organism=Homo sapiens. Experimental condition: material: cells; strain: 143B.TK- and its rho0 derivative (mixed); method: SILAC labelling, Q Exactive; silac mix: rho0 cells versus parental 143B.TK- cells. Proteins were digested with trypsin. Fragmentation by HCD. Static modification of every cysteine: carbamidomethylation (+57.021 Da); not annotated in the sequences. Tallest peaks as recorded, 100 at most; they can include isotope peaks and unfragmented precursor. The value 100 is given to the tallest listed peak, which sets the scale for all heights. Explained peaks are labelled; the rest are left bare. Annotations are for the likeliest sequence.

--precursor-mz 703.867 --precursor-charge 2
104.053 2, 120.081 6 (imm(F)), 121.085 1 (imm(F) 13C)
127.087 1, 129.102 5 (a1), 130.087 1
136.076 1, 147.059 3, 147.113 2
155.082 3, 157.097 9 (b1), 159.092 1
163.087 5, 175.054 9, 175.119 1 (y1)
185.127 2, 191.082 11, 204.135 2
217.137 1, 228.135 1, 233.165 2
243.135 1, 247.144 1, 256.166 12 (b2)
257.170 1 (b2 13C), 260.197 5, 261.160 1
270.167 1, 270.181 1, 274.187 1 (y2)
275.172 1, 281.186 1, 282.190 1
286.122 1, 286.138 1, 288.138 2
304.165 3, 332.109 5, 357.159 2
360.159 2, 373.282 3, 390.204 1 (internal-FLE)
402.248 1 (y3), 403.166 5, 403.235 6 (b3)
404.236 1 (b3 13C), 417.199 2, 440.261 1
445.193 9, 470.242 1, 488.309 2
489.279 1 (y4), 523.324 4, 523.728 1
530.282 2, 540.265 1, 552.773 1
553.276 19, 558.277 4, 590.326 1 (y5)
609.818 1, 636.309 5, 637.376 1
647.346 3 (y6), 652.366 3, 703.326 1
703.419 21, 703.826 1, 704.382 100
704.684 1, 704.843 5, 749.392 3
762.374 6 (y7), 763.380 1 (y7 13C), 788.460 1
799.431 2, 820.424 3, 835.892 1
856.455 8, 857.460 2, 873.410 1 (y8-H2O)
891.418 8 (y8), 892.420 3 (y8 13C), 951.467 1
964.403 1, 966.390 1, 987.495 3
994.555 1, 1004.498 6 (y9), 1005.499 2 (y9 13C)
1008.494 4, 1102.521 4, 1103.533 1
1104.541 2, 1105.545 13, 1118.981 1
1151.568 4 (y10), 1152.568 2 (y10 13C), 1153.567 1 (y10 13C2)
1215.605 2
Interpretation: (+43.01)-LVFLEDGTSQVR
Probability correct: 99%
Theoretical neutral mass: 1405.7201 Da; Matched intensity: 20%; Bond coverage: 11 of 11; Neutral mass: 1405.719 Da; Residues whose order the peaks leave open: none